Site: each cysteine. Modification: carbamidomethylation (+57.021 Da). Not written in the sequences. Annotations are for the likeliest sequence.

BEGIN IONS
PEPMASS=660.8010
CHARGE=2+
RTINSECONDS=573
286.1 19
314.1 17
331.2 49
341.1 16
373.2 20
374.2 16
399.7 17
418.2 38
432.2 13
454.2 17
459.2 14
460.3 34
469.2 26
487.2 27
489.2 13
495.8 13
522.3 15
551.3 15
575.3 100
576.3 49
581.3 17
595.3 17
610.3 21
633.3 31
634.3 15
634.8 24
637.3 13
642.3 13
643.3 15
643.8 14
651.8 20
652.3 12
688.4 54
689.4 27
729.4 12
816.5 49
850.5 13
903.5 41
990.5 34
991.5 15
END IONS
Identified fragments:
y4: 460.3
y5 +D: 575.3
y6 +L: 688.4
y7 +Q: 816.5
y8 +S: 903.5
y9 +S: 990.5
y9++: 495.8
b3 +SNE: 331.2
b4 +S: 418.2
b6 +SQ: 633.3
b3-NH3: 314.1
b5-H2O: 487.2
b7-NH3: 729.4
prec-H2O++: 651.8
y5 M+1: 576.3
b6 M+1: 634.3
y6 M+1: 689.4
y9 M+1: 991.5
Sequence: SNESSQLDADVR
Probability: 99%
PTMs: none
Elemental formula: C51H85N17O24
Error: -6.0 ppm
Explained intensity: 63%
Bond coverage: 6 of 11
Measured neutral mass: 1319.587 Da
Peptide ends: one end was not made by the enzyme

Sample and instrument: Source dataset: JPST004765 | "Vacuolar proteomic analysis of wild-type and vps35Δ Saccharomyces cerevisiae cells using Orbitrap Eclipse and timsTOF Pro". The specimen is from Saccharomyces cerevisiae. Sample conditions: strain: BY4741; material: isolated vacuoles; genotype: wild type; time: stationary phase. The sample was digested using trypsin. MS2 resolution: low (0.5 m/z tolerance).